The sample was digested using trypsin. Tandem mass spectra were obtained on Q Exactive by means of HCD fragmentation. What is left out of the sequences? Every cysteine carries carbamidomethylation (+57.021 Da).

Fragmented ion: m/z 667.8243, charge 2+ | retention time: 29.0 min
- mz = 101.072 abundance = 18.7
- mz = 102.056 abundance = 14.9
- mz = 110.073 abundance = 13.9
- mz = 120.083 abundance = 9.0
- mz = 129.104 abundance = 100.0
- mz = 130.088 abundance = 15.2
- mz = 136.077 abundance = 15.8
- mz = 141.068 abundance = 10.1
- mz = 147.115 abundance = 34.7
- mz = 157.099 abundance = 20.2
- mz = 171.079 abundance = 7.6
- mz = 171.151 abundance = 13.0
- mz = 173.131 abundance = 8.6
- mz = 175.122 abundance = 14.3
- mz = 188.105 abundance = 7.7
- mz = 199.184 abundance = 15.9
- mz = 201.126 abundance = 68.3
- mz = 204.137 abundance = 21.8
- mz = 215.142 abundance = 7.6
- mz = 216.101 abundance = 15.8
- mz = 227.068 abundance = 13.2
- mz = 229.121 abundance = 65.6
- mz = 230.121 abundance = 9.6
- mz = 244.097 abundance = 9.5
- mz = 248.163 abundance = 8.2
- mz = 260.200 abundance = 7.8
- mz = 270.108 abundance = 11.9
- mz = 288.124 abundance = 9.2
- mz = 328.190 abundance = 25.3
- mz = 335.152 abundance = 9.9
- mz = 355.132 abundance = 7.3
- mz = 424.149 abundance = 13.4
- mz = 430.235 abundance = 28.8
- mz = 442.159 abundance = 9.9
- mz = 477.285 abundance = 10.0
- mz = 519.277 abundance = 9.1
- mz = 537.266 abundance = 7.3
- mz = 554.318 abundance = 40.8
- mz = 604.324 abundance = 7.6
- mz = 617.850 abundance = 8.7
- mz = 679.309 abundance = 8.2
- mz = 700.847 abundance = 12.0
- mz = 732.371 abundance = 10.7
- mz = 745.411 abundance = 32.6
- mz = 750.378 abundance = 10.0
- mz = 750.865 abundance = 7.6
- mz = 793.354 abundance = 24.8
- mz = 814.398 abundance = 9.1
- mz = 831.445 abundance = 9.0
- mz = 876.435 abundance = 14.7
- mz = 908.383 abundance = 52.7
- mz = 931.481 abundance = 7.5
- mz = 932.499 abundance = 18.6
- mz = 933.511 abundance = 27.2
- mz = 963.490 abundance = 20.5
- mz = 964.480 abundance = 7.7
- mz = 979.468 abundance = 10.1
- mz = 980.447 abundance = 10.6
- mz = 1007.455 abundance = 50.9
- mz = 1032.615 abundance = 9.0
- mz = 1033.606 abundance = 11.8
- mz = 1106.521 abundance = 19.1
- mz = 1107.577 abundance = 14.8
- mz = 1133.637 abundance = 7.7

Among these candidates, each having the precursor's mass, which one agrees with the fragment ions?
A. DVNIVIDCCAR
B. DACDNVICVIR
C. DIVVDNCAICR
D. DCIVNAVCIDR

Selected: C, DIVVDNCAICR. The number of matched b and y ions is 1 for A, 1 for B, 10 for C and 1 for D.

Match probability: 99%
Annotation:
a2	201.126
b2	229.121
y7	908.383
y8	1007.455
b3	328.190
y6	793.354
y9	1106.521
y1	175.122
y2	335.152
y4	519.277
y5	679.309